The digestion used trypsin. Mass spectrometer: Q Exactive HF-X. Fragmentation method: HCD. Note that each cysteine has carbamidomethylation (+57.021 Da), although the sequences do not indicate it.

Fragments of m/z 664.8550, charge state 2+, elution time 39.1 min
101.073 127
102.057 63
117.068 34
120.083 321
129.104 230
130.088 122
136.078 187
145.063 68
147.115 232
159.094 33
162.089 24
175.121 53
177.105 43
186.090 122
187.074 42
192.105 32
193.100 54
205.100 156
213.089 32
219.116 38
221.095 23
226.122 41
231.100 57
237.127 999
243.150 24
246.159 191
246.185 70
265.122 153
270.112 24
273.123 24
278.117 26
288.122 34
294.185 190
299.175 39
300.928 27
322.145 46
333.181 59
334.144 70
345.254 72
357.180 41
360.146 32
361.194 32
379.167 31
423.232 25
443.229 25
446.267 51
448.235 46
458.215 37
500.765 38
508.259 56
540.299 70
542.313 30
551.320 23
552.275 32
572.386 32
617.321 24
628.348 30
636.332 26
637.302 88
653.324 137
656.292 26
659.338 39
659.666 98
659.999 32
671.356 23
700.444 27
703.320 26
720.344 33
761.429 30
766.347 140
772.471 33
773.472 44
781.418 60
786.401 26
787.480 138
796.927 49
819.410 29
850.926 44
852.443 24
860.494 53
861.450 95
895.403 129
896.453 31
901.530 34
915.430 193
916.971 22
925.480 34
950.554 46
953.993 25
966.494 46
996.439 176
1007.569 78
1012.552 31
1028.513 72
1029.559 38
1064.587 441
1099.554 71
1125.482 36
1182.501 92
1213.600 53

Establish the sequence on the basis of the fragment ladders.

The precursor is at m/z 664.8550, its charge is 2+, and its neutral mass is 1327.695 Da.

Reading the y ions from the C-terminus, with water plus a proton (19.018) as the start:
y1 147.115: +128.097 = K
y2 246.185: +99.070 = V
y3 345.254: +99.069 = V
y5 572.386: +227.132 = a gap (could be A + R, or L/I + N, or Q + V, in either order)
y6 700.444: +128.058 = Q
y7 787.480: +87.036 = S
y8 950.554: +163.074 = Y
y9 1007.569: +57.015 = G
y10 1064.587: +57.018 = G
The gap from the last y ion to the whole peptide (MH+) is 264.12, which corresponds to a gap (could be T + Y, in either order)

From a start of one proton (1.007), the b ions read from the N-terminal end:
b2 265.122: +264.115 = a gap (could be T + Y, in either order)
b3 322.145: +57.023 = G
b4 379.167: +57.022 = G

These steps get as far as {264.115}GGYSQ{227.132}VVK, leaving the gaps open.

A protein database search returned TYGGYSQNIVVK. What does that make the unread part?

TY accounts for the 264.115 gap (calc. 264.111).
NI accounts for the 227.132 gap (calc. 227.127).
The whole peptide comes to 1327.677 Da, against 1327.695 measured.

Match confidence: secure
Peak assignments:
- 101.073: Imm-Q
- 129.104: y1-H2O+
- 130.088: y1-NH3+
- 136.078: Imm-Y
- 147.115: y1+
- 237.127: a2+
- 246.185: y2+
- 265.122: b2+
- 278.117: int(YGG)
- 322.145: b3+
- 345.254: y3+
- 379.167: b4+
- 443.229: int(SQNI)
- 572.386: y5+
- 700.444: y6+
- 787.480: y7+
- 950.554: y8+
- 1007.569: y9+
- 1064.587: y10+
Apparently also in the isolation window: FGETEEEFDAR/2 at m/z 665.29, with y1+ 175.121, b2+ 205.100, y2+ 246.159, b3+ 334.144, y4+ 508.259, y5+ 637.302, y6+ 766.347, y8+ 996.439, y9+ 1125.482, y10+ 1182.501